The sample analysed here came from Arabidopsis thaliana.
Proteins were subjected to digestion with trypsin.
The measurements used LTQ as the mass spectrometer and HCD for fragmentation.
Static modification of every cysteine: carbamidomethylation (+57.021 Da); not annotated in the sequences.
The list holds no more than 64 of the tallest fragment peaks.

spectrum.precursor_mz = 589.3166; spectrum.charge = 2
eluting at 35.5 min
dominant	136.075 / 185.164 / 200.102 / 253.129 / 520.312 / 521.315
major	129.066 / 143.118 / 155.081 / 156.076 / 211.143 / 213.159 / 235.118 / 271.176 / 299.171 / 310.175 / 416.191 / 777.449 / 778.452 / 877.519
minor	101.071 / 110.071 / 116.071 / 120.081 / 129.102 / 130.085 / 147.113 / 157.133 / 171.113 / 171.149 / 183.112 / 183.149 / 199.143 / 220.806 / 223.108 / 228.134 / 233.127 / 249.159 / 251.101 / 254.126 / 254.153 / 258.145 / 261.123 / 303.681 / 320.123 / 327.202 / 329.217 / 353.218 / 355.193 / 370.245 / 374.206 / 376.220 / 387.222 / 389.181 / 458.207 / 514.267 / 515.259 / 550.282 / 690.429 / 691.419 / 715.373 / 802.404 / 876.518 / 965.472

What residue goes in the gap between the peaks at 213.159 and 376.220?
The observed gap, 163.061, agrees with the residue mass of tyrosine (Y), 163.063.

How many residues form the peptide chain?
It has 10 residues.

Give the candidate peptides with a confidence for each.
VLYSSIVYPH
Conf.: near certain
Close rivals: n/a

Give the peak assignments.
253.129 = y2, 185.164 = a2, 136.075 = Y immonium, 213.159 = b2, 156.076 = y1, 235.118 = y2-H2O, 416.191 = y3, 110.071 = H immonium, 965.472 = y8, 515.259 = y4, 387.222 = internal SSIV, 802.404 = y7, 376.220 = b3, 715.373 = y6, 550.282 = b5

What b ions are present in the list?
b2, b3 and b5.

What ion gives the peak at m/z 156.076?
m/z 156.076 is identified as y1, representing the last residue (H), charge 1+.